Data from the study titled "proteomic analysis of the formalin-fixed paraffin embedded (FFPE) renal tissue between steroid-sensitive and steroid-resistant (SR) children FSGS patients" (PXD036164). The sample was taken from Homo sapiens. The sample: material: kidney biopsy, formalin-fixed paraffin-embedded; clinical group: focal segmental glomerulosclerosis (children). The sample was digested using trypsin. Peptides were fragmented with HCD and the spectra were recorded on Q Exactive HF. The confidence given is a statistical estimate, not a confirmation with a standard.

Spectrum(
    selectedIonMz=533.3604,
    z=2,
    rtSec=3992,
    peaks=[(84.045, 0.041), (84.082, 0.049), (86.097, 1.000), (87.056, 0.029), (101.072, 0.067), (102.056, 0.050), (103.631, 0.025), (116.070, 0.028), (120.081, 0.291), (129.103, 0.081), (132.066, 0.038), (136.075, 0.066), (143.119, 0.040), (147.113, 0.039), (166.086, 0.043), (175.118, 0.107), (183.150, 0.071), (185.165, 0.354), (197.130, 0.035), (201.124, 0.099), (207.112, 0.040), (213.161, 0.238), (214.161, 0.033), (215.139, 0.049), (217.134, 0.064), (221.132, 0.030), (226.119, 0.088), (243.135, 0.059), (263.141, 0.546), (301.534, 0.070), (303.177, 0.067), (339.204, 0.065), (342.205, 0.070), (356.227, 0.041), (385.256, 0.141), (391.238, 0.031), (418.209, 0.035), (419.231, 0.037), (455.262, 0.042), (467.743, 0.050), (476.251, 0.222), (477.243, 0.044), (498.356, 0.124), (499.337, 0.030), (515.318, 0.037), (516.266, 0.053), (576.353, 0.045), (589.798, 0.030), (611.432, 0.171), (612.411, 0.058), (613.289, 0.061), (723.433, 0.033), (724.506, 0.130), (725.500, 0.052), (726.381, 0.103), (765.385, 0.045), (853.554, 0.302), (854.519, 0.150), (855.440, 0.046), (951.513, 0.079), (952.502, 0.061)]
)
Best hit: VLELLLPIR
Confidence: 98%
Modified residues: none | Formula: C51H92N12O12 | Bond coverage: 5 of 8 | Organism: Homo sapiens | Order not shown by the fragments: V1-L2, P7-I8
Annotated peaks:
immonium E-H2O: 84.045
immonium L/I: 86.097
immonium E: 102.056
y1: 175.118
a2: 185.165
b2: 213.161
int LE-CO: 215.139
int LE: 243.135
b3: 342.205
y3: 385.256
y5: 611.432
y6: 724.506
y7: 853.554